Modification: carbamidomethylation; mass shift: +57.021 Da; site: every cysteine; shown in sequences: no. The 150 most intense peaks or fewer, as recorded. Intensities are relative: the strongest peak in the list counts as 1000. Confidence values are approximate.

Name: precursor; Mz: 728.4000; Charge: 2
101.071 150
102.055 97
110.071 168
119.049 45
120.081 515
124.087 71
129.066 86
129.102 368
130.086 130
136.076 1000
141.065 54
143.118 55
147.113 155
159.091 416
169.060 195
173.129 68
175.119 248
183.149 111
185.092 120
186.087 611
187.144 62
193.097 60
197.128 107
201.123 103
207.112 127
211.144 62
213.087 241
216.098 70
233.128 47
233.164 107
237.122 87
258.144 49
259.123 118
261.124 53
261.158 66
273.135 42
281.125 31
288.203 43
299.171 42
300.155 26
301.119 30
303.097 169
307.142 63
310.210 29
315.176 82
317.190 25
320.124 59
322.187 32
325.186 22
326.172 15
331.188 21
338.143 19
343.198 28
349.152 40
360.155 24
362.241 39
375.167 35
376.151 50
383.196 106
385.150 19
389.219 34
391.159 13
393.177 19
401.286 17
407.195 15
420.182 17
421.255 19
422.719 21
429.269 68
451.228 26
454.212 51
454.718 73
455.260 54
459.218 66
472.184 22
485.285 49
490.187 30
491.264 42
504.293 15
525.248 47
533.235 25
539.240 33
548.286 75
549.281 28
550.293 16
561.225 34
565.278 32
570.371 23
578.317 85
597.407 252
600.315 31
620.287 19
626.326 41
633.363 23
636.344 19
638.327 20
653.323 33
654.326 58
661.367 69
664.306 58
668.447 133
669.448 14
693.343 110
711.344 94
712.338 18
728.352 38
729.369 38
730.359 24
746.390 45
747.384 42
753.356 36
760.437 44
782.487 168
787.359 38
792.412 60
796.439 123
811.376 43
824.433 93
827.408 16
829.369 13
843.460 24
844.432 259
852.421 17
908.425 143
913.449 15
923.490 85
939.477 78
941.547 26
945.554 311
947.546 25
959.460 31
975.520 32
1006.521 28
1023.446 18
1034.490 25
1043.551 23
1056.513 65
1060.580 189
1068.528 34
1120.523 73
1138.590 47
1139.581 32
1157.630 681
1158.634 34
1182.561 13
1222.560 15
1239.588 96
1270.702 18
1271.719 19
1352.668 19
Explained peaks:
101.071 imm. Q
136.076 imm. Y
169.060 b2-NH3
175.119 y1
186.087 b2
288.203 y2
299.171 b3
310.210 internal-PVI
326.172 internal-LPD
349.152 internal-YNA
376.151 internal-PDY
401.286 y3
597.407 y5
668.447 y6
669.448 y6 isotope
782.487 y7
945.554 y8
1043.551 y9-NH3
1060.580 y9
1157.630 y10
1158.634 y10 isotope
Best hit: GQLPDYNAPVILR (prob. 0.99)
Modifications: none
Elemental formula: C66H106N18O19
Calculated mass: 1454.7882 Da
Error: -1.9 ppm
Bond coverage: 10 of 12
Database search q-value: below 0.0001
Protein match: Developmentally-regulated GTP-binding protein 1 (A0A3Q0KT52)
Residues: 314-326
Taxon: Schistosoma mansoni
Precursor neutral mass: 1454.785 Da
Likely also present: SSYPDPFDLM[+15.9949]NR, charge 2, m/z 729.32; its peaks: y4 549.281, y5 664.306, y6 811.376, y7 908.425

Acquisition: The sample was taken from Schistosoma mansoni. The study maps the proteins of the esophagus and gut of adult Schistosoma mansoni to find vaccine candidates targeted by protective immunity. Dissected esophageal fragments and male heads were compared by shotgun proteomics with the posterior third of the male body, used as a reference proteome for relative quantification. Conditions of this sample: material: male head; time: adult, 45 days after mouse infection; sex: male. Digestion enzyme: trypsin.